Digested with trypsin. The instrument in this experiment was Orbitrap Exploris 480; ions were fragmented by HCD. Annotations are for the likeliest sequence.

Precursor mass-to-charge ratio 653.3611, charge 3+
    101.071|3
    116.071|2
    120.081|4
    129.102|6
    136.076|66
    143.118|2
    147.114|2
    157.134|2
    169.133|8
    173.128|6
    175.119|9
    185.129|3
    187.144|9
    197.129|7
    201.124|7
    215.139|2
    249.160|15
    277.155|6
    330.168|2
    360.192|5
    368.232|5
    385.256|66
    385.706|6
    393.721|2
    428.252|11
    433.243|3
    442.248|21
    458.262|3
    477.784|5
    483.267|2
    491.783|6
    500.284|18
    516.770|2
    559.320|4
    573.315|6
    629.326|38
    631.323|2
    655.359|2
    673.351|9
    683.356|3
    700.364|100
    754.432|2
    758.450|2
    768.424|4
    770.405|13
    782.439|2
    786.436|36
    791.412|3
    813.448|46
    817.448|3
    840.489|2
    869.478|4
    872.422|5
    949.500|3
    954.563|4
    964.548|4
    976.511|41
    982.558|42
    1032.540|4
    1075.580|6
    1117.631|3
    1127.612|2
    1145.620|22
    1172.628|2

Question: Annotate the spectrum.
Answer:
  175.119 y1
  385.256 y3
  500.284 y4
  629.326 y5
  700.364 y6
  813.448 y7
  976.511 y8
  1075.580 y9
  1172.628 y10
  201.124 b2
  673.351 b6
  786.436 b7
  393.721 b7(2+)
  442.248 b8(2+)
  982.558 b9
  491.783 b9(2+)
  1145.620 b10
  573.315 b10(2+)
  368.232 y3-17
  768.424 b7-18
  433.243 b8-18(2+)
  964.548 b9-18
  483.267 b9-17(2+)
  1127.612 b10-18
  173.128 a2
  954.563 a9
  1117.631 a10
  157.134 int(IA-28)
  169.133 int(PV-28)
  185.129 int(IA)
  197.129 int(PV)
  249.160 int(YI-28)
  277.155 int(YI)
  330.168 int(TDL)
  360.192 int(PVY)
  458.262 int(KTDL)
  101.071 Q immonium
  136.076 Y immonium

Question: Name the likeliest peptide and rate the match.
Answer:
1. LSQKTDLPVYIAEDPLR [99%]

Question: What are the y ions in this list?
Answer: y1, y3, y4, y5, y6, y7, y8, y9 and y10.

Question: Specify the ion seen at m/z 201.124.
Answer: For m/z 201.124, the assignment is b2: the first 2 residues (LS), charge 1+.

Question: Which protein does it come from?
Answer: Cell shape-determining protein MreB (mreB, F0RCD1, Cellulophaga lytica), residues 304 to 320.

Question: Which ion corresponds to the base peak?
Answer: m/z 700.364 is due to y6, that is, the last 6 residues (AEDPLR), charge 1+.